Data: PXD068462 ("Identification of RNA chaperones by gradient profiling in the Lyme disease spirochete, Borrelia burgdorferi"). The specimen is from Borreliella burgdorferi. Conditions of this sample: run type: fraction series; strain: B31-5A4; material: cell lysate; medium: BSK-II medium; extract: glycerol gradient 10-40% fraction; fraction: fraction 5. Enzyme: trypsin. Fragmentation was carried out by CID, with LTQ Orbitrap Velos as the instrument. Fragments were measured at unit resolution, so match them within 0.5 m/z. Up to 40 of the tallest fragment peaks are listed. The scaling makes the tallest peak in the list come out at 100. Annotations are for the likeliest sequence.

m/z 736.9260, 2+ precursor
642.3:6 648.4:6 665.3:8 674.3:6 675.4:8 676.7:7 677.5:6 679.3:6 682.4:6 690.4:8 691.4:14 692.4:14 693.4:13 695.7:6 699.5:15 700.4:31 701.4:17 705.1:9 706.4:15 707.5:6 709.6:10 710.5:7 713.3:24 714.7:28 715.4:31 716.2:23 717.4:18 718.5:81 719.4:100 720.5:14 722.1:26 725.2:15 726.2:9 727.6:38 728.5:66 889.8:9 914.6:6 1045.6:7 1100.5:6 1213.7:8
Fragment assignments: b(7)+ 715.4, prec-H2O++ 727.6, y(9)+ 914.6, y(10)+ 1045.6, b(11)+ 1100.5, b(12)+ 1213.7
Proposed peptide: KGIEMGVANSILIK
Confidence: 0.90
Theoretical neutral mass: 1471.8432 Da
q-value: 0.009
Protein: Enolase (eno, O51312)
Location: 328-341
Residues the ladder does not order: K1-E4, G6-V7, A8-I11, I13-K14